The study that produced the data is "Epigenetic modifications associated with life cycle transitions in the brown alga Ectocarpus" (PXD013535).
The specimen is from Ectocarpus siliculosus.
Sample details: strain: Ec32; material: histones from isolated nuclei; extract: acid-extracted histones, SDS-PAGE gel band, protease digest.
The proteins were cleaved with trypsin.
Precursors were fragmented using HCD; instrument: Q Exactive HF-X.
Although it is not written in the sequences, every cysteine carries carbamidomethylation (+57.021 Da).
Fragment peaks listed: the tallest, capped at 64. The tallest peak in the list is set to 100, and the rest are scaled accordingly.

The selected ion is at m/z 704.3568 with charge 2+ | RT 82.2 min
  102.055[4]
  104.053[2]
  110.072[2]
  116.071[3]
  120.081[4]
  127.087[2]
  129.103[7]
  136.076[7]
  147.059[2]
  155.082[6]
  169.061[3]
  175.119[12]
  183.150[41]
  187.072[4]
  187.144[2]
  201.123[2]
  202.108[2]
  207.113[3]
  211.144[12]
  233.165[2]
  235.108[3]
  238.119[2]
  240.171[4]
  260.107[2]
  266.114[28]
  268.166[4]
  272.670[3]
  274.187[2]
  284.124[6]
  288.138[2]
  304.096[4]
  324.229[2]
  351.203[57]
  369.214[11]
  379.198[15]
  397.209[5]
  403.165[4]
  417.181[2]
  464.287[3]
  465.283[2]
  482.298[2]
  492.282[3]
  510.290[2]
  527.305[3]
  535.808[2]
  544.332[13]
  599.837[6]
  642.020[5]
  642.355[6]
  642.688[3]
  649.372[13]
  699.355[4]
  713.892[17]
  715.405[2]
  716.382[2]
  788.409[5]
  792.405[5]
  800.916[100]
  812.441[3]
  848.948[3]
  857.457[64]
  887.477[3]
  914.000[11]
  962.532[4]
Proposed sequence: YATNAVTAFFFR 90%
Chemical formula: C68H94N16O17
Precursor error: +0.5 ppm
Matched intensity: 7%
Backbone bonds with an ion: 4 of 11
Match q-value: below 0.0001
Source protein: Aspartyl aminopeptidase (Esi_0283_0033, D8LK99)
Location: 350-361
Protein's organism: Ectocarpus siliculosus
Neutral mass: 1406.699 Da
Matched peaks:
120.081,imm. F
136.076,imm. Y
175.119,y_1
207.113,a_2
235.108,b_2
788.409,y_6
887.477,y_7